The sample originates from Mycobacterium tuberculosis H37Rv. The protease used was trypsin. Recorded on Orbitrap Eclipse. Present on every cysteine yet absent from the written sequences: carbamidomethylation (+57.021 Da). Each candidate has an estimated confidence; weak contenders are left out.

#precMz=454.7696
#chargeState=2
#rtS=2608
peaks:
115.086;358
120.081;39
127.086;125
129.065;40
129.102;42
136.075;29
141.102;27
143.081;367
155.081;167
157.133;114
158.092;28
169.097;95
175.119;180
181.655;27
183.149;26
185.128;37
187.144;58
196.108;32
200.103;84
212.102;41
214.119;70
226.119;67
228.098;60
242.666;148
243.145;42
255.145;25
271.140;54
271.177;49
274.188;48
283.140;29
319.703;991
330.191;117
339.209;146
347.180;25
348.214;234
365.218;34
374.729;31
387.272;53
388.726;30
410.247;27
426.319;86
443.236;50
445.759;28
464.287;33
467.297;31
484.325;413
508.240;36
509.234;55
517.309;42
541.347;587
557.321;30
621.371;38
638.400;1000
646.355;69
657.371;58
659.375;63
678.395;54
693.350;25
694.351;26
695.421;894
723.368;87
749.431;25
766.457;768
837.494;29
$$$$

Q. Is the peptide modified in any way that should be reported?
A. Modifications to report: none.

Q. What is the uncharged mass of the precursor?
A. The calculation (m/z − 1.00728) × 2 returns 907.525 Da.

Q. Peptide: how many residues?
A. 10 residues.

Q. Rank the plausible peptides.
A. AAAGPGPLVR
Match confidence: 99%
Alternative assignments: -

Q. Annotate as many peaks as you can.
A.
y(1): 175.119
y(2): 274.188
y(3): 387.272
y(4): 484.325
y(5): 541.347
y(5)++: 271.177
y(6): 638.400
y(6)++: 319.703
y(7): 695.421
y(7)++: 348.214
y(8): 766.457
y(9): 837.494
b(2): 143.081
b(3): 214.119
b(4): 271.140
y(1)-NH3: 158.092
y(4)-NH3: 467.297
y(6)-NH3: 621.371
y(7)-NH3: 678.395
y(8)-NH3: 749.431
b(3)-H2O: 196.108
a(2): 115.086
a(4): 243.145
int GP-CO: 127.086
int AG: 129.065
int GP: 155.081
int AAG: 200.103
int GPG: 212.102
int AGP: 226.119
int AGPG: 283.140
int PGPL: 365.218
int PGPLV: 464.287

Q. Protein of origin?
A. Deoxyguanosinetriphosphate triphosphohydrolase-like protein (dgt, P9WNY7), residues 315 to 324.